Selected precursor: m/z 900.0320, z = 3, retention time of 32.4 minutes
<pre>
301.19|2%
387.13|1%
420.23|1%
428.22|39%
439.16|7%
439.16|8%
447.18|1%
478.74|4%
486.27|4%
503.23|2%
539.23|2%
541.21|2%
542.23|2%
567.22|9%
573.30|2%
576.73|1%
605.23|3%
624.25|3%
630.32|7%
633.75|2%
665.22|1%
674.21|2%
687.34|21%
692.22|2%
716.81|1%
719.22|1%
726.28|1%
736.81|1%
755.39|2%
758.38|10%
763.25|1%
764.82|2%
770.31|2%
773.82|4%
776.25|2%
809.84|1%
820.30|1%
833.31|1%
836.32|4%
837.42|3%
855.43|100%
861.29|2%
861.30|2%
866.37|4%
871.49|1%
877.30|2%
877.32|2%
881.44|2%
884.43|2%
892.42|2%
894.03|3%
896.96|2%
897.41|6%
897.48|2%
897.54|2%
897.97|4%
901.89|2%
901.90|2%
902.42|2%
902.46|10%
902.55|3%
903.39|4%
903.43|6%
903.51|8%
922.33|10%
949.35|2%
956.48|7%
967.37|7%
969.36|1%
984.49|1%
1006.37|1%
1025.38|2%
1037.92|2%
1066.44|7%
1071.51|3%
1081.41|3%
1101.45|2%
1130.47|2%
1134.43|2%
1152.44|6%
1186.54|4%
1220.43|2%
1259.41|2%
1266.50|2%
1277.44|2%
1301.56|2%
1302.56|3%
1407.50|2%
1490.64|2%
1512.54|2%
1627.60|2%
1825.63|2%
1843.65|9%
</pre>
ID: M(ox)YQGAGPDMGGAGGMDDDTPAGGSGGAGPK (confidence 99%)
Mods: oxidation on M1 | Error: +0.0 ppm
Ion assignments: y3 = 301.19, y11++ = 428.22, b3 = 439.16, y12++ = 478.74, y6 = 486.27, b5-CH4SO = 503.23, a5 = 539.23, b5 = 567.22, y7 = 573.30, b6 = 624.25, y8 = 630.32, y9 = 687.34, y16++ = 716.81, y17-NH3++ = 736.81, y10 = 758.38, y18-H2O++ = 764.82, y18++ = 773.82, b8 = 836.32, y11-H2O = 837.42, y11 = 855.43, y21++ = 866.37, precursor-H2O+++ = 894.03, b9-H2O = 949.35, y12 = 956.48, b9 = 967.37, b10-H2O = 1006.37, y24++ = 1037.92, y25++ = 1066.44, y13 = 1071.51, b11 = 1081.41, y27++ = 1130.47, b12-H2O = 1134.43, b12 = 1152.44, y14 = 1186.54, b14 = 1266.50, y15 = 1301.56, b16 = 1512.54, b17 = 1627.60, b19-H2O = 1825.63, b19 = 1843.65

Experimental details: Biological source: Arabidopsis thaliana. Sample conditions: extract: IgG bead affinity purification, in-gel tryptic digest. Proteolysis was carried out with trypsin. The instrument used was maXis.